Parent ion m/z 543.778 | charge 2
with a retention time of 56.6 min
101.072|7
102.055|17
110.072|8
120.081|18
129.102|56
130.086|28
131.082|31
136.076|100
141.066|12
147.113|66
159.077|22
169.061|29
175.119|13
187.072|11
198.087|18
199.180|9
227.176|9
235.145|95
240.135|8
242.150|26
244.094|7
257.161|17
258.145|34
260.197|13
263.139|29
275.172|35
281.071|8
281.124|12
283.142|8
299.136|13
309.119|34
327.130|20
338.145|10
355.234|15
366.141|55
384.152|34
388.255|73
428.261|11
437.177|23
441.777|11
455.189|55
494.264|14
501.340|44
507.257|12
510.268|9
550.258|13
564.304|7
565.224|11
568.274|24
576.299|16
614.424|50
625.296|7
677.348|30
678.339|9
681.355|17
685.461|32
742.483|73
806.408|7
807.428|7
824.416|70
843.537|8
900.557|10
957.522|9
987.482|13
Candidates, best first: {"VYFTSNDIK": "confident"}
Molecular formula: C50H75N11O16 | Calculated mass: 1085.5393 Da | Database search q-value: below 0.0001 | From protein: CAR-like soluble protein (Gm1123, Q1RME4) | Protein positions: 217-225 | Measured neutral mass: 1085.541 Da | Order not shown by the fragments: S5-D7
What each peak is: 147.11 y(1) | 260.20 y(2) | 576.30 y(5) | 677.35 y(6) | 824.42 y(7) | 987.48 y(8) | 263.14 b(2) | 129.10 y(1)-H2O | 130.09 y(1)-NH3 | 806.41 y(7)-H2O | 235.15 a(2) | 120.08 immonium F | 136.08 immonium Y

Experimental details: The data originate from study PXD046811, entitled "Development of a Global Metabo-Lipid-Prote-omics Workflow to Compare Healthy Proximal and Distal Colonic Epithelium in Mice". Sample origin: Mus musculus. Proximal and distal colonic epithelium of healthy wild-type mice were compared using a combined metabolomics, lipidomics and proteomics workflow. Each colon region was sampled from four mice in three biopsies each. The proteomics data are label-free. Sample conditions: genotype: wild type; health: healthy. Cleaved with trypsin. Acquired on Q Exactive HF-X with HCD.